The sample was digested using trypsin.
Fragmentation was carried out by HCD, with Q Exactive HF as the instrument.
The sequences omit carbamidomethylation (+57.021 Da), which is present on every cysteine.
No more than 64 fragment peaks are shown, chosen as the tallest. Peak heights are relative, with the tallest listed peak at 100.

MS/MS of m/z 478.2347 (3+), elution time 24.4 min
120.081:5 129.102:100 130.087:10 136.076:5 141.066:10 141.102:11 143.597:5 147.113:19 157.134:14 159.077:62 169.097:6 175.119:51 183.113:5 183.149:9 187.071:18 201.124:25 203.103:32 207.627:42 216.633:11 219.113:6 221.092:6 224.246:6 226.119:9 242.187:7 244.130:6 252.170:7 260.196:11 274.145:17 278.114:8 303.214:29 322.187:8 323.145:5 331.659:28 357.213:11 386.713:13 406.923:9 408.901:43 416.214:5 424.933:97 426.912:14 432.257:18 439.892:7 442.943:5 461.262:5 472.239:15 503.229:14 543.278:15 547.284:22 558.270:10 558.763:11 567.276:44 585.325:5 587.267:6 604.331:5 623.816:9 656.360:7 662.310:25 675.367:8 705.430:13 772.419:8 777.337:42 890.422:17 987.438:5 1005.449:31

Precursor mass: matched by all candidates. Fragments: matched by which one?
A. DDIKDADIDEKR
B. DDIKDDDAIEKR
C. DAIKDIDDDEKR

It is C, DAIKDIDDDEKR.

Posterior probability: 0.99
Peak labels:
y1 175.119
y2 303.214
y3 432.257
y3^2+ 216.633
y4 547.284
y4^2+ 274.145
y5 662.310
y5^2+ 331.659
y6 777.337
y7 890.422
y8 1005.449
y8^2+ 503.229
y9^2+ 567.276
y10^2+ 623.816
y10^3+ 416.214
y11^3+ 439.892
b2 187.071
b5 543.278
b6 656.360
y2-NH3^2+ 143.597
y3-H2O^2+ 207.627
y5-NH3^2+ 323.145
y8-H2O 987.438
y9-H2O^2+ 558.270
y9-NH3^2+ 558.763
a2 159.077
internal IK 242.187
internal KD 244.130
internal IKD 357.213
internal KDID 472.239